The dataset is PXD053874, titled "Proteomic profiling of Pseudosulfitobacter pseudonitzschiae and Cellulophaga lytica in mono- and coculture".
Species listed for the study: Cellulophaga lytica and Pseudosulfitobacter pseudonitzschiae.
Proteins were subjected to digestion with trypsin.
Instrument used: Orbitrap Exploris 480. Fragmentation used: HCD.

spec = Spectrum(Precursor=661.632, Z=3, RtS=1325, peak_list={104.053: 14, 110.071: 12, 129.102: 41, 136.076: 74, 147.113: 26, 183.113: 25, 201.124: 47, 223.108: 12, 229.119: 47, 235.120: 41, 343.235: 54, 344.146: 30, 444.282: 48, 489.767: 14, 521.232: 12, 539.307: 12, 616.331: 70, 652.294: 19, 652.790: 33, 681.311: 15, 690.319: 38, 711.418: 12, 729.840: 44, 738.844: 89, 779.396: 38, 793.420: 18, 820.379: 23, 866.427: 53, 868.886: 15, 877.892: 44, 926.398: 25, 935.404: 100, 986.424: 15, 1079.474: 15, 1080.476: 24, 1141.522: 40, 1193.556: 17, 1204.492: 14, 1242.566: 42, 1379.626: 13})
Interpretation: LDDYPHTGSMSYGDTPVK, 99%
Elemental formula: C86H127N21O31S; Calculated monoisotopic mass: 1981.8728 Da; Bond coverage: 14 of 17; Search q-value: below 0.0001; Protein: Carboxypeptidase Q (Celly_0137, F0RG12); Position in protein: 198-215; Organism: Cellulophaga lytica
Peak assignments: y1 = 147.113; y3 = 343.235; y4 = 444.282; y6 = 616.331; y7 = 779.396; y8 = 866.427; y11 = 1141.522; y12 = 1242.566; y13 = 1379.626; y13²⁺ = 690.319; y14²⁺ = 738.844; y15²⁺ = 820.379; y16²⁺ = 877.892; y17²⁺ = 935.404; b2 = 229.119; b3 = 344.146; b9 = 986.424; b11 = 1204.492; y1-H2O = 129.102; y13-H2O²⁺ = 681.311; y14-H2O²⁺ = 729.840; y16-H2O²⁺ = 868.886; y17-H2O²⁺ = 926.398; a2 = 201.124; PH internal = 235.120; imm M = 104.053; imm H = 110.071; imm Y = 136.076